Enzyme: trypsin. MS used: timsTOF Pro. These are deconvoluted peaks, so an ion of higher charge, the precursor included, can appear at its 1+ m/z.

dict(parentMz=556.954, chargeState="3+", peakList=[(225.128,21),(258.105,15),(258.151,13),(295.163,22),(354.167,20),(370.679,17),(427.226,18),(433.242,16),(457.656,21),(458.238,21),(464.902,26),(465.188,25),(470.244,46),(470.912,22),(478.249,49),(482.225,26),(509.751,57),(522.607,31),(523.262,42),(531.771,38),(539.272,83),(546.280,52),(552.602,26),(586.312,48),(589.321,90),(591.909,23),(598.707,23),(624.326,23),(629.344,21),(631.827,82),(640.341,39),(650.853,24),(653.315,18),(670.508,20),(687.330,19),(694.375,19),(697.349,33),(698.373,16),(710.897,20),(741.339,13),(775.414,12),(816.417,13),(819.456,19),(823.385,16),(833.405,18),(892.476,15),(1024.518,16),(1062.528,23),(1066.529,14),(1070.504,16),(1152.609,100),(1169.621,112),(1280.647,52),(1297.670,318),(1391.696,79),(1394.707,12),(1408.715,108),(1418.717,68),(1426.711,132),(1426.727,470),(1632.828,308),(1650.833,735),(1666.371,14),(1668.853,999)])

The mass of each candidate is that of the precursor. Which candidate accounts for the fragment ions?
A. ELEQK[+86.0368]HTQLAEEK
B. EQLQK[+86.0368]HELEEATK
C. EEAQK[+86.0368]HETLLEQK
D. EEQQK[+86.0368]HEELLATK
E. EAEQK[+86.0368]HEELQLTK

A - ELEQK[+86.0368]HTQLAEEK. Matches (b and y ions) = 7 for A, 1 for B, 1 for C, 0 for D and 0 for E.

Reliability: 90%
What each peak is: 295.163 -> y5++ | 354.167 -> b3-H2O | 478.249 -> y8++ | 482.225 -> b4-H2O | 531.771 -> b8-H2O++ | 589.321 -> y5 | 624.326 -> b10-NH3++ | 640.341 -> y10-H2O++ | 697.349 -> b11++ | 833.405 -> b6-H2O | 1062.528 -> b8-H2O | 1152.609 -> y9-NH3 | 1169.621 -> y9 | 1280.647 -> y10-NH3 | 1297.670 -> y10 | 1408.715 -> y11-H2O | 1426.711 -> y11 | 1668.853 -> parent